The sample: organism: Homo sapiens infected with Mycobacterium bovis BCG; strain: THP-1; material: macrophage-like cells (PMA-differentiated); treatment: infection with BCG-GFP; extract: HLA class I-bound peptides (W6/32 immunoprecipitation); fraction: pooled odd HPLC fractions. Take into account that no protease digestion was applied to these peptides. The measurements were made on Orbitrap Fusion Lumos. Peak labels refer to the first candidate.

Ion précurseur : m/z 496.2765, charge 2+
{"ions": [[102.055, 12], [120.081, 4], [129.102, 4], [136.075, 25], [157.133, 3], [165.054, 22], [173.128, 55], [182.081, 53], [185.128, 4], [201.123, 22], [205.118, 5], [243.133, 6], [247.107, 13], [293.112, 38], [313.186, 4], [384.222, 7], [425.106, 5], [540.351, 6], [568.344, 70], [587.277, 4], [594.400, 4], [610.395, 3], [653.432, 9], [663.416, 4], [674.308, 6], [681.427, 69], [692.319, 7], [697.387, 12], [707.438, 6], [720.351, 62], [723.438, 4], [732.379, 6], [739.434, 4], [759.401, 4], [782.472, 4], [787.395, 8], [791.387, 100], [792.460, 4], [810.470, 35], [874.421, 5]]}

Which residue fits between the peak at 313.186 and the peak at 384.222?
The spacing of 71.036 matches alanine (A), whose residue mass is 71.037.

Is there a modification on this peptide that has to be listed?
None.

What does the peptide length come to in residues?
9 residues in total.

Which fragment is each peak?
102.06: imm(E), 136.08: imm(Y), 157.13: int. AL-CO, 182.08: y1, 185.13: int. AL, 243.13: int. LE, 293.11: y2-H2O, 313.19: b3, 384.22: b4, 540.35: a6, 568.34: b6, 594.40: int. PKALAL, 653.43: a7, 663.42: b7-H2O, 681.43: b7, 782.47: a8, 792.46: b8-H2O, 810.47: b8

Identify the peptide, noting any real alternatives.
SPKALALEY (0.99)